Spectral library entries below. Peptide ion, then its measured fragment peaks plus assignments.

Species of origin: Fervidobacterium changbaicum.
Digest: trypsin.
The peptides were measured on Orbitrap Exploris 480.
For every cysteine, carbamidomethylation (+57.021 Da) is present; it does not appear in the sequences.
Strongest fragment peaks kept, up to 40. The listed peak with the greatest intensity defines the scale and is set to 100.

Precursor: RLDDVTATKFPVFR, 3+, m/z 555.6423
120.081 43 immonium F
129.102 100
136.076 6
147.112 6
160.043 5
175.119 18 y1
178.053 8
210.025 6
212.140 6 internal TK-H2O
226.539 27
226.571 16
230.150 15 internal TK
231.150 6
233.165 12
259.658 11 y4++
328.187 5
341.680 9 b6-H2O++
385.219 6 b3
491.771 10 b9-H2O++
500.244 30 b4
501.273 10
518.309 89 y4
565.303 11 b10-H2O++
574.308 9 b10++
599.317 16 b5
648.353 6 y5-NH3
665.376 62 y5
682.356 14 b6-H2O
700.363 18 b6
743.410 11 a7
771.398 24 b7
793.472 17 y6
828.428 9
844.451 9 a8
854.434 12 b8-H2O
872.451 25 b8
889.472 8
894.523 15 y7
965.559 7 y8
1000.546 7 b9
Estimated confidence: very strong

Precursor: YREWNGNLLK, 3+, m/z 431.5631
120.081 41
129.102 63 y1-H2O
130.065 44
130.086 39 y1-NH3
133.043 11
136.075 100 immonium Y
147.113 60 y1
159.091 30 immonium W
171.149 17
172.072 12
175.118 27
203.139 11
208.953 27
210.949 11
218.150 10
226.552 33
229.119 12
232.111 55
260.107 15
260.196 29 y2
285.157 13 internal GNL
303.143 13 b2-NH3
304.153 37
320.171 11 b2
343.018 13
344.977 11
359.029 13
359.239 11
361.026 71
373.282 10 y3
449.210 15 b3
488.277 16
519.273 31
520.306 14
544.348 15 y5
586.304 14
601.364 48
664.361 13
689.376 11
758.411 12
Estimated confidence: very strong